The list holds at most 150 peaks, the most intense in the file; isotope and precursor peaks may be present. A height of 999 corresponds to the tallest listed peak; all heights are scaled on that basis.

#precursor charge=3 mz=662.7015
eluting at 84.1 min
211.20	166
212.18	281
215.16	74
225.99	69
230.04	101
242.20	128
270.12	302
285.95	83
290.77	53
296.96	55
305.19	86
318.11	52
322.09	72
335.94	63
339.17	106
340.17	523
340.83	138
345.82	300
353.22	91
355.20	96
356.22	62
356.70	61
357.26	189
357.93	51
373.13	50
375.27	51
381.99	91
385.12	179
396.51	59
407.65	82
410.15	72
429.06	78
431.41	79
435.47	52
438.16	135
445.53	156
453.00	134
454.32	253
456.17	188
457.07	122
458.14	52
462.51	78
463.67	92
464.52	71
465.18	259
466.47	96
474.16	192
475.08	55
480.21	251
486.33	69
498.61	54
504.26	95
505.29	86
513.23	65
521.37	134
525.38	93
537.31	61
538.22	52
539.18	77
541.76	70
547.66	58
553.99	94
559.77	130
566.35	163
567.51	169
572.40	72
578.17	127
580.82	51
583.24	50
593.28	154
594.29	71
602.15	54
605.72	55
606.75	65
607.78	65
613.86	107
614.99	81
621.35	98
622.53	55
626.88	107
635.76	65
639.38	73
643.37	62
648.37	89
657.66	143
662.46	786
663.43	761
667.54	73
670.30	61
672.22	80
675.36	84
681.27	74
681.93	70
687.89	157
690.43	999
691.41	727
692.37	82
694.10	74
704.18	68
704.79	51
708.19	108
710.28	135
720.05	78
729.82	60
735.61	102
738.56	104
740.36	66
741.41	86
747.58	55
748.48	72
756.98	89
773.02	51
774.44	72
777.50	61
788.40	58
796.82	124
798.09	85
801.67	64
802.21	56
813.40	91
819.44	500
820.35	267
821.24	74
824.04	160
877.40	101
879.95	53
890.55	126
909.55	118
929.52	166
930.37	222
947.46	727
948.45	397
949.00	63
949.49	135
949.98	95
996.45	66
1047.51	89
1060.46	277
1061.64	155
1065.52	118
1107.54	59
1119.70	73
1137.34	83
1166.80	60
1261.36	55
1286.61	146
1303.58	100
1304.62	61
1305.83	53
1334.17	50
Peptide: SVTSVPLELIQEPLASFR
Estimated confidence: 99%
Modified residues: none | Chemical formula: C90H148N22O28 | Calculated monoisotopic mass: 1985.0833 Da | Precursor mass error: -0.3 ppm | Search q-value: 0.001 | Observed mass: 1985.083 Da | Specificity: one end was not made by the enzyme | Order not shown by the fragments: V2-S4, P6-E8, A15-S16, F17-R18
Annotated peaks: 270.12 -> b3-H2O | 322.09 -> y2 | 345.82 -> y6++ | 375.27 -> b4 | 456.17 -> b5-H2O | 463.67 -> b9++ | 474.16 -> b5 | 475.08 -> b5 isotope | 480.21 -> y4 | 593.28 -> y5 | 594.29 -> y5 isotope | 690.43 -> y6 | 756.98 -> y13++ | 813.40 -> b8 | 819.44 -> y7 | 820.35 -> y7 isotope | 824.04 -> b16-H2O++ | 929.52 -> y8-H2O | 947.46 -> y8 | 948.45 -> y8 isotope | 949.98 -> y17++ | 1060.46 -> y9 | 1061.64 -> y9 isotope

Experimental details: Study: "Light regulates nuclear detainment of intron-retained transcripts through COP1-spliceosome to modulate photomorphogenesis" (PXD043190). The sample under study is from Arabidopsis thaliana. Sample details: genotype: DCS5 overexpression (YFP tag); treatment: immunoprecipitation bait DCS5 (YFP tag). Digestion was done with trypsin. Fragmentation was carried out by HCD, with Orbitrap Fusion as the instrument. MS2 resolution: low (0.5 m/z tolerance).